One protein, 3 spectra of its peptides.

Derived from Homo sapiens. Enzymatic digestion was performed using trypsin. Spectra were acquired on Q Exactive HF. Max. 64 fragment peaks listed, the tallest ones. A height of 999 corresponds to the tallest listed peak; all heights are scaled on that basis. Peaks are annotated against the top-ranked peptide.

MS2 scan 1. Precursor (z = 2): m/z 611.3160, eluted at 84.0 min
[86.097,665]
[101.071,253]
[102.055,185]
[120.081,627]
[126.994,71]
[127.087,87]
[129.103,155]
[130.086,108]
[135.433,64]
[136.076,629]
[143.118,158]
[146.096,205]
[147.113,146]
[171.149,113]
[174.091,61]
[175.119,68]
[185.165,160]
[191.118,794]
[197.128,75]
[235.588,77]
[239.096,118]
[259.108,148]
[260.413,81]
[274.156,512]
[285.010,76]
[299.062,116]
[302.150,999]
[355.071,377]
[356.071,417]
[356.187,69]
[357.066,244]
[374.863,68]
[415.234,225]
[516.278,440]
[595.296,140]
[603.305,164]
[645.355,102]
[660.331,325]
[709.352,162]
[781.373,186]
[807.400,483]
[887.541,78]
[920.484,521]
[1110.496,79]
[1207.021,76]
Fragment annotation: y1+ +K 147.11; y5+ 516.28; y6+ +S 603.31; y7+ +G 660.33; y8+ +F 807.40; y9+ +L 920.48; b1+ +(+26.02)-F 174.09; b2+ +Q 302.15; b3+ +L 415.23; y1-H2O+ 129.10; y1-NH3+ 130.09; a1+ 146.10; a2+ 274.16; immonium L/I 86.10; immonium Q 101.07; immonium F 120.08
Rank 1: (+26.02)-FQLFGSPSGQK 90%

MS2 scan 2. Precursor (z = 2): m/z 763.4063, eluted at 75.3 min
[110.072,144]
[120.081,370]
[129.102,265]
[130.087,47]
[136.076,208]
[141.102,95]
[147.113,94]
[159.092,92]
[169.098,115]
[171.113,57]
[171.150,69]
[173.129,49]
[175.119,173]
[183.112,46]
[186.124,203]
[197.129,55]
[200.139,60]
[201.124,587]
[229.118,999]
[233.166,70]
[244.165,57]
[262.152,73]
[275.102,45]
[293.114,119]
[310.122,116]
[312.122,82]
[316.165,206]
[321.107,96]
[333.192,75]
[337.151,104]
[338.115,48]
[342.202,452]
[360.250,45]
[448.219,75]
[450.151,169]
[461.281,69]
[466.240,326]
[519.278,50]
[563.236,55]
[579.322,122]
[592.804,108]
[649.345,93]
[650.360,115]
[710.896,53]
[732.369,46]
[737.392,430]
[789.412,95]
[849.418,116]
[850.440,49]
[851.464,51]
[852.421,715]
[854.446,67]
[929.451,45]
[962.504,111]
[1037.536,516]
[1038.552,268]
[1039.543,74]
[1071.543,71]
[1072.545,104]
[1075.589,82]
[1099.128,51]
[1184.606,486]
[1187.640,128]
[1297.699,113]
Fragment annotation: y1+ +R 175.12; y2+ +S 262.15; y4+ +GF 466.24; y5+ +I 579.32; y6+ +A 650.36; y7+ +S 737.39; y8+ +D 852.42; y9+ +K(+57.02) 1037.54; y9++ 519.28; y10+ +F 1184.61; y10++ 592.80; y11+ +L 1297.70; y11++ 649.35; b2+ +DL 229.12; b3+ +L 342.20; b6+ +FK(+57.02)D 789.41; a2+ 201.12; IG internal 171.11; FK(+57.02) internal 333.19; FK(+57.02)D internal 448.22; immonium F 120.08
Rank 1: DLLFK(+57.02)DSAIGFSR 90%

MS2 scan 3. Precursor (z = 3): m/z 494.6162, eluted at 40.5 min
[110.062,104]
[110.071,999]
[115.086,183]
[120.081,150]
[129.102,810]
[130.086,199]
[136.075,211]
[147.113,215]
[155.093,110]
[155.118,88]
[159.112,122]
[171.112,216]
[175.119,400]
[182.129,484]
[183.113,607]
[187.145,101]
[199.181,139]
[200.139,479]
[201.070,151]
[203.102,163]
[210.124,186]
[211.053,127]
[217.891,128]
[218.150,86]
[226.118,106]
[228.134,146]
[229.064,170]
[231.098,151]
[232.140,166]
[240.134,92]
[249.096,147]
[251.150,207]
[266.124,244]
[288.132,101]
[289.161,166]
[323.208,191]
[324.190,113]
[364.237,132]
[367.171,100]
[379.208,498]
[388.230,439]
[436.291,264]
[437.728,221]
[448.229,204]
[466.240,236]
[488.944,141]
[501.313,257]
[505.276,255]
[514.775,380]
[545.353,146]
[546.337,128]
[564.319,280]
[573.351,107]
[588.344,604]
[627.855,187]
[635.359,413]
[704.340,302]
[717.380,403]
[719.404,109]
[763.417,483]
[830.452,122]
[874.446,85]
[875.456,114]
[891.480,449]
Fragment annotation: y1+ +R 175.12; y2+ +G 232.14; y3+ +F 379.21; y4+ +K(+57.02) 564.32; y5+ +A 635.36; y6+ +Q 763.42; y7+ +Q 891.48; y8++ +H 514.78; y10++ +LL 627.86; b2+ +QV 228.13; y7-NH3+ 874.45; y7-NH3++ 437.73; b2-H2O+ 210.12; b3-H2O+ 323.21; b3-NH3+ 324.19; b4-H2O+ 436.29; b5-H2O+ 573.35; b7-NH3+ 830.45; a2+ 200.14; prec-NH3+++ 488.94; LH internal 251.15; HQ internal 266.12; immonium H 110.07; immonium F 120.08
Rank 1: QVLLHQQAK(+57.02)FGR 90%

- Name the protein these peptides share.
  Lactotransferrin (LTF, P02788).

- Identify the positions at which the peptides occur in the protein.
  FQLFGSPSGQK (305-315), DLLFKDSAIGFSR (316-328), QVLLHQQAKFGR (630-641).

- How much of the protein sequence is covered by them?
  Sequence coverage is 5% (36 of 710 residues).